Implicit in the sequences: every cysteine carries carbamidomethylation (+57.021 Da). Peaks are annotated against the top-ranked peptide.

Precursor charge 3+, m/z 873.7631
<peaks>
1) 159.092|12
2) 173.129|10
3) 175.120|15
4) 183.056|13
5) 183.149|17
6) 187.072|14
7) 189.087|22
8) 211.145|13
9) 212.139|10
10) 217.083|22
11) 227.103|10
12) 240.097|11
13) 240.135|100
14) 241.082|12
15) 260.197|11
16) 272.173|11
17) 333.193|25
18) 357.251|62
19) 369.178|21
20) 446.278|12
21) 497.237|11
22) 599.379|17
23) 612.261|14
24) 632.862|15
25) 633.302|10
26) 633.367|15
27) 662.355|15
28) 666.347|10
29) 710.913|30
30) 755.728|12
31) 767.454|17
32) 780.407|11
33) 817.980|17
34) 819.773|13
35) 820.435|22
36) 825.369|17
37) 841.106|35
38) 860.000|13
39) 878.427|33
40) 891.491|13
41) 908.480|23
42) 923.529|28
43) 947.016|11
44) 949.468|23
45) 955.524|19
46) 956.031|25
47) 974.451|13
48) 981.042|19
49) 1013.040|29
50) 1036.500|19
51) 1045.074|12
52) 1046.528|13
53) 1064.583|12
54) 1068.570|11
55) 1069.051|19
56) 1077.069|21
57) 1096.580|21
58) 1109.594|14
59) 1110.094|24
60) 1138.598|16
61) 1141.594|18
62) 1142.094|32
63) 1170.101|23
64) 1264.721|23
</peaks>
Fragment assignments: 260.197: y2 +LK | 357.251: y3 +P | 599.379: y5 +LE | 1264.721: y11 | 632.862: y11++ | 710.913: y12++ +R | 767.454: y13++ +L | 817.980: y14++ +T | 891.491: y15++ +M[Oxidation] | 955.524: y16++ +Q | 1013.040: y17++ +D | 1077.069: y18++ +Q | 1141.594: y19++ +E | 1170.101: y20++ +G | 780.407: y20+++ | 923.529: y16-CH4SO++ | 947.016: y16-NH3++ | 981.042: y17-CH4SO++ | 1045.074: y18-CH4SO++ | 1109.594: y19-CH4SO++ | 240.135: b3-H3PO4 | 369.178: b4-H3PO4 | 497.237: b5-H3PO4 | 612.261: b6-H3PO4 | 841.106: prec-H3PO4+++ | 183.149: int. PL-CO | 187.072: int. GE | 211.145: int. PL | 227.103: int. PE | 666.347: int. PPEKVD | 633.367: y11++ M+1 | 956.031: y16++ M+1 | 1110.094: y19-CH4SO++ M+1 | 1142.094: y19++ M+1
What it could be: {"S[Phospho]LGEQDQM[Oxidation]TLRPPEKVDLEPLK": "99%"}
Mods: phosphorylation on S1 and oxidation on M8 | Formula: C109H184N29O41PS | Calculated monoisotopic mass: 2618.2663 Da | Precursor error: +0.5 ppm | Explained intensity: 61% | Order not fixed by the main ion series: S1-L2, P12-D17, L18-E19, L21-K22

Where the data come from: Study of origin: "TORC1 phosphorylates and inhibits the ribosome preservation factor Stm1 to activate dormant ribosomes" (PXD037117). Species in the dataset: Saccharomyces cerevisiae and Homo sapiens. Recorded for this sample: extract: phosphopeptides (Fe(III)-IMAC enrichment). Data acquired on Orbitrap Fusion Lumos.